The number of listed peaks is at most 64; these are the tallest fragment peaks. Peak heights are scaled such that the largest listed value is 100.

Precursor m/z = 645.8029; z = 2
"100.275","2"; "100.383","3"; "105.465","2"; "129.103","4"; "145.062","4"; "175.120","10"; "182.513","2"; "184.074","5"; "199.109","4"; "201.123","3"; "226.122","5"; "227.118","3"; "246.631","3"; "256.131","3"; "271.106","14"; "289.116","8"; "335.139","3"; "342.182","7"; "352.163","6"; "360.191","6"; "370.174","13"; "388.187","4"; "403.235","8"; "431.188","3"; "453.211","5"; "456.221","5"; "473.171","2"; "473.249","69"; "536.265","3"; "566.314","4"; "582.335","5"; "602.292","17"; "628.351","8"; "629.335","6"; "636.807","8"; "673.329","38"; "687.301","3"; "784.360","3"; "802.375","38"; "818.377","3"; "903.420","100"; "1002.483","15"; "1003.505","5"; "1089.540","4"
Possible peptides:
1) GSGSVTEAEPGSGR (prob. 0.99)
Calculated monoisotopic mass: 1289.5848 Da
Matched intensity: 76%
Cleavages seen: 8 of 13
Precursor neutral mass: 1289.591 Da
Peak assignments: 145.062 = b2+, 175.120 = y1+, 184.074 = b3-H2O+, 201.123 = internal VT, 271.106 = b4-H2O+, 289.116 = b4+, 360.191 = a5+, 370.174 = b5-H2O+, 388.187 = b5+, 456.221 = y5-NH3+, 473.249 = y5+, 536.265 = y11-H2O++, 602.292 = y6+, 673.329 = y7+, 784.360 = y8-H2O+, 802.375 = y8+, 903.420 = y9+, 1002.483 = y10+

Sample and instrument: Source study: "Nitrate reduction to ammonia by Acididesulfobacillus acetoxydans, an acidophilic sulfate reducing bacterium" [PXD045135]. Derived from Acididesulfobacillus acetoxydans. The digesting enzyme was trypsin. Run on Orbitrap Exploris 480, fragmented with HCD.